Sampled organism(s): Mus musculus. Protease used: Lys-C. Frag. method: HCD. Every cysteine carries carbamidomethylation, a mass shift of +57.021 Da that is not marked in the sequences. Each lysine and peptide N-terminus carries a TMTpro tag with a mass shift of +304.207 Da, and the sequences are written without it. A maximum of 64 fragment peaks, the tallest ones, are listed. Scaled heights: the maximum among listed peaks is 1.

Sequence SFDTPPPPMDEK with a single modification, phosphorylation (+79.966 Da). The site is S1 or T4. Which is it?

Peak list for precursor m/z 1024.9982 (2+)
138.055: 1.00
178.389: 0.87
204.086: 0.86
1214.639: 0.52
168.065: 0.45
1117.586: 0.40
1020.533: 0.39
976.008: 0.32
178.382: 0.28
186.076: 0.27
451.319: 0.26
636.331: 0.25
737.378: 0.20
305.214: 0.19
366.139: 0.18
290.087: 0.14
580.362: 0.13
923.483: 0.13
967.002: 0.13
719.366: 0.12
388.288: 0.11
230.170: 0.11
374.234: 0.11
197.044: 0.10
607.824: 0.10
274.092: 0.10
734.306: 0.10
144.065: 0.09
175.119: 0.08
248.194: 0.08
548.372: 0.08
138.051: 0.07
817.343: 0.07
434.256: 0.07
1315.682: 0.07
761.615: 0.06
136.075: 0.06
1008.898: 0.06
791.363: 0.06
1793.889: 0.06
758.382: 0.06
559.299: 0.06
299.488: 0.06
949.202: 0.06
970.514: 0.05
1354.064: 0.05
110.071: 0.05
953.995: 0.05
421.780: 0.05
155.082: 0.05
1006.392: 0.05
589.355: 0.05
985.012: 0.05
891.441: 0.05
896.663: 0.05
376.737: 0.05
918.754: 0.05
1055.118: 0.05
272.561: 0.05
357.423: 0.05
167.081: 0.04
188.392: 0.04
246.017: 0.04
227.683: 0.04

The ions b3 at 734.306 and y9 at 1315.682 fit S1 and not T4. S1 carries the modification: S[Phospho]FDTPPPPMDEK.

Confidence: almost certain
Interpreted peaks: y1 +K (451.319); y2 +E (580.362); y5 +PMD (923.483); y6 +P (1020.533); y7 +P (1117.586); y7++ (559.299); y8 +P (1214.639); y8++ (607.824); y9 +T (1315.682); b3 +S[Phospho]FD (734.306); b3-H3PO4 (636.331); b4-H3PO4 (737.378); b4-H2O (817.343); precursor-H3PO4++ (976.008); tag ion (305.214)